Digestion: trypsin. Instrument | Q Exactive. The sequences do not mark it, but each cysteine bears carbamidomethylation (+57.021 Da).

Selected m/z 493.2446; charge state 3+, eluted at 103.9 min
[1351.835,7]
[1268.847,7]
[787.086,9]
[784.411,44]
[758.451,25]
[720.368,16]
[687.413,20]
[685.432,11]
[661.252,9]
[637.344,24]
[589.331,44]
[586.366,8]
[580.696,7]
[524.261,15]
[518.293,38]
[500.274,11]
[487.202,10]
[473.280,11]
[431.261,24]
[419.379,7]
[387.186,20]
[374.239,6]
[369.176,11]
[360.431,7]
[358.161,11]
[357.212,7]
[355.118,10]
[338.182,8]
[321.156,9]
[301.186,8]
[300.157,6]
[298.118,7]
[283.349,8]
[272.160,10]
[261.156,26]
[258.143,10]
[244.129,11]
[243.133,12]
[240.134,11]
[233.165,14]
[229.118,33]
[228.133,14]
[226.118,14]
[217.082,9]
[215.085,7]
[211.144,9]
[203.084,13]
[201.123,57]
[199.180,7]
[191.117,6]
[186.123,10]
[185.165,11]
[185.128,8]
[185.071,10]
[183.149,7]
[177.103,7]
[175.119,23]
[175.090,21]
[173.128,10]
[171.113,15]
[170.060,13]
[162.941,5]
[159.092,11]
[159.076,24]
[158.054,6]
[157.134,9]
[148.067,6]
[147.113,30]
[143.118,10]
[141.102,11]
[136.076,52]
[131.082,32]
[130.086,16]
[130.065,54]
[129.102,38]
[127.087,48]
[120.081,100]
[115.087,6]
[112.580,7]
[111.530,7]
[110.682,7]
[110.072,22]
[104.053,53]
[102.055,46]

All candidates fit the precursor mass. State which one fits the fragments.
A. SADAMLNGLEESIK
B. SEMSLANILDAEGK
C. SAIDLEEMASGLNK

Best fit: C
Ion matches (b and y): 2 for A, 2 for B and 12 for C.

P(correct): 99%
Annotation: 102.055 [immonium E], 104.053 [immonium M], 129.102 [y1-18], 130.086 [y1-17], 131.082 [y2^2], 147.113 [y1], 159.076 [b2], 240.134 [internal-SGL-18], 244.129 [y2-17], 258.143 [internal-SGL], 261.156 [y2], 272.160 [b3], 300.157 [internal-AID], 357.212 [y3-17], 358.161 [internal-DLE], 369.176 [b4-18], 374.239 [y3], 387.186 [b4], 431.261 [y4], 487.202 [internal-DLEE], 500.274 [b5], 518.293 [y5], 589.331 [y6], 720.368 [y7]